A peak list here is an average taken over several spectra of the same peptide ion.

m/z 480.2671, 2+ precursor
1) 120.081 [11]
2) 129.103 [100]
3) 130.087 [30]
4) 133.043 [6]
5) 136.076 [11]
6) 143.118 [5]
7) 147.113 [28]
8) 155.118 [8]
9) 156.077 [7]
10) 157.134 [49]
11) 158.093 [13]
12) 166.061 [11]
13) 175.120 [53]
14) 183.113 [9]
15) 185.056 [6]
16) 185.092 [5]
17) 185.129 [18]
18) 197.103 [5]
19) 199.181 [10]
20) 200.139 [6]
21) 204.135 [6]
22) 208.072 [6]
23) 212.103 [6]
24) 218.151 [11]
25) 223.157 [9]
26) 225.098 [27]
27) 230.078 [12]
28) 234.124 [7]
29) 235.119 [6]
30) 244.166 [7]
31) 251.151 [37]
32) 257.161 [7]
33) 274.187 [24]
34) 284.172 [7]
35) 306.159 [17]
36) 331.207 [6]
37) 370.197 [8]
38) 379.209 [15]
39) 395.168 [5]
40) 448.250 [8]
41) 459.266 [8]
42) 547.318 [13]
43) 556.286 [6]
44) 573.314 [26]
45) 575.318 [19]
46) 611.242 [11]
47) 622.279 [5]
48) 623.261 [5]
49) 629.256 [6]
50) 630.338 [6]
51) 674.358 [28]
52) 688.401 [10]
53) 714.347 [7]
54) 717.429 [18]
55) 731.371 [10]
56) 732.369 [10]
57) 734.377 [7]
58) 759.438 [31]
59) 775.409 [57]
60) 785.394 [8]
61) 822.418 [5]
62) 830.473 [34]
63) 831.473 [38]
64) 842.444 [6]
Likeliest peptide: ALTTNQGVR
Reliability: firm, 99%
Mods: none
Elemental formula: C39H70N14O14
Intensity explained: 31%
Backbone bonds with an ion: 7 of 8
Source protein: Catalase HPII (katE, P21179)
Residues: 79-87
Taxon: Escherichia coli
Residues whose order the peaks leave open: A1-L2
Ion assignments: 157.134 a2; 158.093 y1-NH3; 175.120 y1; 185.129 b2; 257.161 y2-NH3; 274.187 y2; 331.207 y3; 379.209 y7-H2O++; 459.266 y4; 556.286 y5-NH3; 573.314 y5; 674.358 y6; 775.409 y7

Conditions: Origin (species): Escherichia coli. Acquired with HCD fragmentation.